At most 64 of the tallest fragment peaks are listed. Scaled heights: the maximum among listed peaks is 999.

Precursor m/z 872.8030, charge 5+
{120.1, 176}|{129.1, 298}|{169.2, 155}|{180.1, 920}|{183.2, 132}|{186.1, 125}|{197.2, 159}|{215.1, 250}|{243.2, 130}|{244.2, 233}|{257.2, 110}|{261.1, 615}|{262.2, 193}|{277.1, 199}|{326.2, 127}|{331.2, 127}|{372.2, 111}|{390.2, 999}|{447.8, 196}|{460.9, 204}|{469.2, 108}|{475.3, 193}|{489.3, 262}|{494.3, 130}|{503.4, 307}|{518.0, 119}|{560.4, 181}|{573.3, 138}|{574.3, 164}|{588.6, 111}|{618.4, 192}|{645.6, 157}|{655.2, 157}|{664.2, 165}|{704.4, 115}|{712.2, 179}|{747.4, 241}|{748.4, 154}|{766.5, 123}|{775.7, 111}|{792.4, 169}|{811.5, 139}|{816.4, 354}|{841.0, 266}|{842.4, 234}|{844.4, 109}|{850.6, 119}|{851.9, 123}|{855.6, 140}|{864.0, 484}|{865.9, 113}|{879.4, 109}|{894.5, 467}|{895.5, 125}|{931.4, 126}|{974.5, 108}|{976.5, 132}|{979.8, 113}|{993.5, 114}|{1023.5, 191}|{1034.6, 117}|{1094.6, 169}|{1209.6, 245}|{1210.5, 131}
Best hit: LM(ox)EIAQQQHAQQQAGSADASANNAKDDDVVDAEFEEVKDK 0.99
Mods: oxidation on M2
Chemical formula: C179H283N53O72S
Matched intensity: 47%
Bonds covered: 14 of 39
Precursor neutral mass: 4358.979 Da
Fragment annotation: Imm-F (120.1), y(1)-18 (129.1), y(2)-18 (244.2), b(2) (261.1), y(2) (262.2), b(3)-18 or y(3)-18 (372.2), y(3) or b(3) (390.2), y(7)^2 (447.8), a(4) (475.3), y(4) (489.3), b(4) (503.4), b(5) (574.3), y(5) (618.4), y(12)^2 (704.4), y(6) (747.4), b(14)^2 (811.5), y(23)^3 (842.4), y(7) (894.5), y(7) iso1 (895.5), b(18)^2 or y(17)^2 (976.5), y(8) (1023.5), y(9) (1094.6), y(10) (1209.6), y(10) iso1 (1210.5)

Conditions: Conditions of this sample: organism: Salmonella enterica serovar Typhimurium; material: cells; medium: M9CA medium with glucose. Peptides were generated by digestion with trypsin. Instrument = Orbitrap Fusion Lumos. MS2 resolution: low (0.5 m/z tolerance).